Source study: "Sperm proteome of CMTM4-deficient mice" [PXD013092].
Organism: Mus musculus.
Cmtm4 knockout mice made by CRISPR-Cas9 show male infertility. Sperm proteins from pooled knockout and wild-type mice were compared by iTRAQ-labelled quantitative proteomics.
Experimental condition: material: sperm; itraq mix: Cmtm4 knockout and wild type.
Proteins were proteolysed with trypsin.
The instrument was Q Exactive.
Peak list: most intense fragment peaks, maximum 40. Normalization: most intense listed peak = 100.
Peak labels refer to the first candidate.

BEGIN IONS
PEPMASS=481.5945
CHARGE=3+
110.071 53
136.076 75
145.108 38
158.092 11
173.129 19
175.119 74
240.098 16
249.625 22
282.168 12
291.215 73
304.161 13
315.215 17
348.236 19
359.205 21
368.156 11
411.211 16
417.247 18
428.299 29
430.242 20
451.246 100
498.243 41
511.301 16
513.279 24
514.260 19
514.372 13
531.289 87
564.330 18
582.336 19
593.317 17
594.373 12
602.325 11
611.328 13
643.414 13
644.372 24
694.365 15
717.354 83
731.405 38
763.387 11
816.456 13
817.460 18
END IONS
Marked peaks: [(110.071, "H immonium"), (145.108, "whole tag"), (158.092, "y1-NH3"), (175.119, "y1"), (249.625, "b3++"), (282.168, "b1"), (304.161, "y2"), (411.211, "b2"), (417.247, "y3"), (498.243, "b3"), (513.279, "y4-H2O"), (514.260, "y4-NH3"), (531.289, "y4"), (593.317, "b4-H2O"), (611.328, "b4"), (644.372, "y5"), (694.365, "b5-H2O"), (731.405, "y6")]
Assignment: (+144.10)-HESLTSLNLER (prob. 0.99)
Modifications: an iTRAQ 4-plex tag on the N-terminus | Formula: C58[13C]3H103N18[15N]O21 | Calculated monoisotopic mass: 1441.7647 Da | Precursor error: -2.1 ppm | Intensity explained: 46% | Cleavages seen: 10 of 10 | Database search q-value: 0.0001 | Source protein: Protein FAM162A (Fam162a, Q9D6U8) | Protein positions: 130-140 | Taxon: Mus musculus | Precursor neutral mass: 1441.762 Da | Order not fixed by the main ion series: none